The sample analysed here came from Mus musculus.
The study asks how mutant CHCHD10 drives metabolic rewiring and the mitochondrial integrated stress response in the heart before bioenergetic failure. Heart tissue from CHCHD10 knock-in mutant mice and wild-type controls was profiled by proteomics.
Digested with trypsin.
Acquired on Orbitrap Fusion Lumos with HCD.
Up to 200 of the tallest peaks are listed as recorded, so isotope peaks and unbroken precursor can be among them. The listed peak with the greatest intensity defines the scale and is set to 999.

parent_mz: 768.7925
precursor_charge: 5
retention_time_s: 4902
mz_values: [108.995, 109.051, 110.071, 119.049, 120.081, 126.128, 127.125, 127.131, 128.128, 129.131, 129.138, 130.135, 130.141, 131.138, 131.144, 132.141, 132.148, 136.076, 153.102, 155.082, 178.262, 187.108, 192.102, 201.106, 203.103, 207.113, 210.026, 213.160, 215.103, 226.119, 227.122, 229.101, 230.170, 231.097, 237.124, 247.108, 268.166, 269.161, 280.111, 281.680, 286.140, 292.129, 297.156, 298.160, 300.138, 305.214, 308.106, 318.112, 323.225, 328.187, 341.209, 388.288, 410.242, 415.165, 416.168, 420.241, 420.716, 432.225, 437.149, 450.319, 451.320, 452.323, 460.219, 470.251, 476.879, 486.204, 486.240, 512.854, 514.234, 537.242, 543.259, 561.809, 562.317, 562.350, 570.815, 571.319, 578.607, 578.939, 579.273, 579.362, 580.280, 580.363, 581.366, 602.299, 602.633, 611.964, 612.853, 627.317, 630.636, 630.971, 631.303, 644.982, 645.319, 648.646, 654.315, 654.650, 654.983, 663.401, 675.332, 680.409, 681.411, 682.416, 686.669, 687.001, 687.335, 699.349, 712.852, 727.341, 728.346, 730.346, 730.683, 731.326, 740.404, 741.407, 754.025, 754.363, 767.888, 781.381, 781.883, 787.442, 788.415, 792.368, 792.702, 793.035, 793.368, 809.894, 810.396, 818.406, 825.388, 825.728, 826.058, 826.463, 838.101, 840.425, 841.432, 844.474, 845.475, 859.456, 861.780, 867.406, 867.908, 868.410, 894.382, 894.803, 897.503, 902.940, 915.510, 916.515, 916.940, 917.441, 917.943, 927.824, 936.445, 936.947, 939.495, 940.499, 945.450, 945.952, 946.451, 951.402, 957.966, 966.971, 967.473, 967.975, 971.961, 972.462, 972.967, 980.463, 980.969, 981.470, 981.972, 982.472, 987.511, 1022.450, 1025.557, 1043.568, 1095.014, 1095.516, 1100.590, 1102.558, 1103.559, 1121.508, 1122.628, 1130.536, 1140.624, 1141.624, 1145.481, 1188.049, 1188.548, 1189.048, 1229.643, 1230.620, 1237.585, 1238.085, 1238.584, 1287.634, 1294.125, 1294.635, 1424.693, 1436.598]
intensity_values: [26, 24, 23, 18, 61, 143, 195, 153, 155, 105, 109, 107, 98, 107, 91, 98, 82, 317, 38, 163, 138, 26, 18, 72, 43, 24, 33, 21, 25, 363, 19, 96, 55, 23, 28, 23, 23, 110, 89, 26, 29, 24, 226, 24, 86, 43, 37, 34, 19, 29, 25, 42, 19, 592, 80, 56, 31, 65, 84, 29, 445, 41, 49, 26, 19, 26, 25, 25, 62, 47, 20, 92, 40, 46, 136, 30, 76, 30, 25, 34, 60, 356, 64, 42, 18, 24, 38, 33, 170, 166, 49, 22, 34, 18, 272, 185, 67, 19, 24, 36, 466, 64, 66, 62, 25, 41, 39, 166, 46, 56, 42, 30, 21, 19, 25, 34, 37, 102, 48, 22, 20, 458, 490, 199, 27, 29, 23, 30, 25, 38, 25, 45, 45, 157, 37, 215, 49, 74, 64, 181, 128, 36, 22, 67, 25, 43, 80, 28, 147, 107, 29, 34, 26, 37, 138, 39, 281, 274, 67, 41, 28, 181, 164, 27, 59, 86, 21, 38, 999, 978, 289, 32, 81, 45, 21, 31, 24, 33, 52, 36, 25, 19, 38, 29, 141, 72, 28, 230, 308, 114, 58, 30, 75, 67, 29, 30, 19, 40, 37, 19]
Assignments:
- 451.320: y1 +K(tmtpro)
- 580.363: y2 +E
- 681.411: y3 +T
- 341.209: y3²⁺
- 844.474: y4 +Y
- 915.510: y5 +A
- 1043.568: y7 +GA
- 1140.624: y8 +P
- 570.815: y8²⁺
- 826.463: y13²⁺
- 420.241: b1 +(tmtpro)-D
- 727.341: b3 +C(cam)F
- 840.425: b4 +I
- 939.495: b5 +V
- 1102.558: b6 +Y
- 1230.620: b7 +Q
- 1287.634: b8 +G
- 1424.693: b9 +H
- 712.852: b9²⁺
- 781.381: b10²⁺ +H
- 809.894: b11²⁺ +G
- 867.406: b12²⁺ +D
- 578.607: b12³⁺
- 916.940: b13²⁺ +V
- 945.450: b14²⁺ +G
- 630.636: b14³⁺
- 980.969: b15²⁺ +A
- 654.315: b15³⁺
- 686.669: b16³⁺ +P
- 1095.014: b17²⁺ +M
- 730.346: b17³⁺
- 1130.536: b18²⁺ +A
- 754.025: b18³⁺
- 1188.049: b19²⁺ +D
- 792.368: b19³⁺
- 1237.585: b20²⁺ +V
- 825.388: b20³⁺
- 1294.125: b21²⁺ +I
- 562.350: y2-H2O
- 281.680: y2-H2O²⁺
- 663.401: y3-H2O
- 897.503: y5-H2O
- 1025.557: y7-H2O
- 561.809: y8-H2O²⁺
- 936.445: b14-H2O²⁺
- 971.961: b15-H2O²⁺
- 972.462: b15-NH3²⁺
- 699.349: a3
- 155.082: int(PG)
- 187.108: int(DV-CO)
- 201.106: int(PM-CO)
- 203.103: int(TE-CO)
- 213.160: int(IV)
- 215.103: int(DV)
- 226.119: int(GAP)
- 229.101: int(PM)
- 231.097: int(TE)
- 268.166: int(LPG)
- 280.111: int(C(cam)F-CO)
- 286.140: int(ADV)
- 292.129: int(YQ)
- 297.156: int(PGAA)
- 300.138: int(APM)
- 308.106: int(C(cam)F)
- 318.112: int(MAD)
- 328.187: int(DVI)
- 415.165: int(PMAD)
- 460.219: int(PGAAY)
- 514.234: int(PMADV)
- 627.317: int(PMADVI)
- 110.071: H immonium
- 120.081: F immonium
- 136.076: Y immonium
- 305.214: whole tag
- 126.128: reporter
- 127.125: reporter
- 127.131: reporter
- 128.128: reporter
- 129.131: reporter
- 129.138: reporter
- 130.135: reporter
- 130.141: reporter
- 131.138: reporter
- 131.144: reporter
- 132.141: reporter
- 132.148: reporter
- 227.122: int(GAP)+i
- 298.160: int(PGAA)+i
- 416.168: int(PMAD)+i
- 452.323: y1+i
- 571.319: y8²⁺+i
- 578.939: b12³⁺+i
- 579.273: b12³⁺+2i
- 581.366: y2+i
- 630.971: b14³⁺+i
- 631.303: b14³⁺+2i
- 654.650: b15³⁺+i
- 654.983: b15³⁺+2i
- 682.416: y3+i
- 687.001: b16³⁺+i
- 687.335: b16³⁺+2i
- 728.346: b3+i
- 730.683: b17³⁺+i
- 754.363: b18³⁺+i
- 781.883: b10²⁺+i
- 792.702: b19³⁺+i
- 793.035: b19³⁺+2i
- 793.368: b19³⁺+3i
- 810.396: b11²⁺+i
- 825.728: b20³⁺+i
- 826.058: b20³⁺+2i
- 841.432: b4+i
- 845.475: y4+i
- 867.908: b12²⁺+i
- 868.410: b12²⁺+2i
- 916.515: y5+i
- 917.441: b13²⁺+i
- 917.943: b13²⁺+2i
- 936.947: b14-H2O²⁺+i
- 940.499: b5+i
- 945.952: b14²⁺+i
- 946.451: b14²⁺+2i
- 972.967: b15-NH3²⁺+i
- 981.470: b15²⁺+i
- 981.972: b15²⁺+2i
- 982.472: b15²⁺+3i
- 1095.516: b17²⁺+i
- 1103.559: b6+i
- 1141.624: y8+i
- 1188.548: b19²⁺+i
- 1189.048: b19²⁺+2i
- 1238.085: b20²⁺+i
- 1238.584: b20²⁺+2i
- 1294.635: b21²⁺+i
Peptide call: (tmtpro)-DC(cam)FIVYQGHHGDVGAPMADVILPGAAYTEK(tmtpro)
P(correct): 99%
Modifications: a TMTpro tag on the N-terminus, carbamidomethylation on C2 and a TMTpro tag on K30 | Molecular formula: C160[13C]14H265N39[15N]4O50S2 | Bonds covered: 27 of 29 | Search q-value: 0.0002 | Protein match: NADH-ubiquinone oxidoreductase 75 kDa subunit, mitochondrial (Ndufs1, Q91VD9) | Protein positions: 563-592 | Organism: Mus musculus | Observed mass: 3838.926 Da